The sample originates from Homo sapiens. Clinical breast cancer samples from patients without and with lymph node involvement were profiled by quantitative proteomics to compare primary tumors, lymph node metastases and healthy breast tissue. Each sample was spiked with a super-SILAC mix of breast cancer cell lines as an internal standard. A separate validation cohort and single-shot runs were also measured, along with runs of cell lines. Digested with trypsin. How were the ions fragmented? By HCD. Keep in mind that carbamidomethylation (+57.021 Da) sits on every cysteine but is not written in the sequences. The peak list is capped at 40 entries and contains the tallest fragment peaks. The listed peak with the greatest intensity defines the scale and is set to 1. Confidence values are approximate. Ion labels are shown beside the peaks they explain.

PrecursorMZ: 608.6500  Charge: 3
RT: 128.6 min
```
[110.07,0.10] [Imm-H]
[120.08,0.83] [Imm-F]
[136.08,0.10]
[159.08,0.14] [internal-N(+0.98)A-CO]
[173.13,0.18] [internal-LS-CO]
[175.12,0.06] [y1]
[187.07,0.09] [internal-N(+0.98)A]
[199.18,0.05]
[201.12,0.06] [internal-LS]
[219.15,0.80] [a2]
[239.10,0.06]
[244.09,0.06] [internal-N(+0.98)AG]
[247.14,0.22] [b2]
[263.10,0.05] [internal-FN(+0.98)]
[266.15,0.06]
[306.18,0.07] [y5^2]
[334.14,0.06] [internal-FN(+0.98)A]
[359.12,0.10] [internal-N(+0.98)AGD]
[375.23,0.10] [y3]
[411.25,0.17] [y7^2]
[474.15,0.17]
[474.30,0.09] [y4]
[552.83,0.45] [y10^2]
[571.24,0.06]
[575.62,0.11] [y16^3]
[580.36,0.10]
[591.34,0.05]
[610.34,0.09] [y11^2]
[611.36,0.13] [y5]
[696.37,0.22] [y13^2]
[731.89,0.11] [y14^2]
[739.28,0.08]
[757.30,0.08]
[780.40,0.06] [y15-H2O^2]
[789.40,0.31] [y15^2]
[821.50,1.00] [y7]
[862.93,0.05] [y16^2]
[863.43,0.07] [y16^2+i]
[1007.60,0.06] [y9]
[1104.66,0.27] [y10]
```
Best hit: VFN(+0.98)AGDDPSVPLHVLSR (99%)
Modifications: deamidation on N3; Calculated monoisotopic mass: 1822.9214 Da; Precursor mass error: +3.7 ppm; Intensity explained: 88%; Cleavages seen: 12 of 16; Source protein: Protein phosphatase 1 regulatory subunit 3D (PPP1R3D, O95685); Species: Homo sapiens; Measured neutral mass: 1822.928 Da